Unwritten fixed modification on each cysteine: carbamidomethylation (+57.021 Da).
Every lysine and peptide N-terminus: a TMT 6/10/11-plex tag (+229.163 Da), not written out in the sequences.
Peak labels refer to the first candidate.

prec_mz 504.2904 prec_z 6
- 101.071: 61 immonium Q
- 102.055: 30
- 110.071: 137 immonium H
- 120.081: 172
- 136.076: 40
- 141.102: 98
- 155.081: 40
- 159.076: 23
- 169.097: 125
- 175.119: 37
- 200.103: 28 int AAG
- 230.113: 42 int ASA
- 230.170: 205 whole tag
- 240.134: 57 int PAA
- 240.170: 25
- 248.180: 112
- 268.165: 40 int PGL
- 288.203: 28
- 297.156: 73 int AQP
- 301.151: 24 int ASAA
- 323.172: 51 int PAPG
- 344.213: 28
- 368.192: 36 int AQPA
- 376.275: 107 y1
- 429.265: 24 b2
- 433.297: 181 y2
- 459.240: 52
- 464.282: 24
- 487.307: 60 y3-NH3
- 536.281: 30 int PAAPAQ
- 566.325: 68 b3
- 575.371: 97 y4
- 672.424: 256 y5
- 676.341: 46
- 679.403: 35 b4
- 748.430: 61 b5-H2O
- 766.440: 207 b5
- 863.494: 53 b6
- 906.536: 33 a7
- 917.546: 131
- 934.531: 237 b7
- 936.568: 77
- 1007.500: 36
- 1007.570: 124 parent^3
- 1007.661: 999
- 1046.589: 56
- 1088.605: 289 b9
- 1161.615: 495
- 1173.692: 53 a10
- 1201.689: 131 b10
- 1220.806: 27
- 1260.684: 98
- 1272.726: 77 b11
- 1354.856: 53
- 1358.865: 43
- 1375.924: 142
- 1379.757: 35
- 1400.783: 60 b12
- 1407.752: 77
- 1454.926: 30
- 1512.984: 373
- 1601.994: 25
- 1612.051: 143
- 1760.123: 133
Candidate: AQHLSPAPGLAQPAAPAQASAAIPAAGK
Match confidence: 0.99
Chemical formula: C129[13C]8H224N36[15N]2O38; Calculated monoisotopic mass: 3019.6973 Da; Precursor mass error: +0.5 ppm; Bond coverage: 14 of 27; Protein: Specifically androgen-regulated gene protein (SARG, Q9BW04); Position in protein: 381-408; Taxon: Homo sapiens; Measured neutral mass: 3019.699 Da; Order taken from the database: A1-Q2, P8-G9, P13-I23

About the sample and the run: Sample: Homo sapiens. Proteins were subjected to digestion with trypsin. Analysis was carried out on Q Exactive HF-X. Charge deconvolution was applied to those fragments whose charge was readable.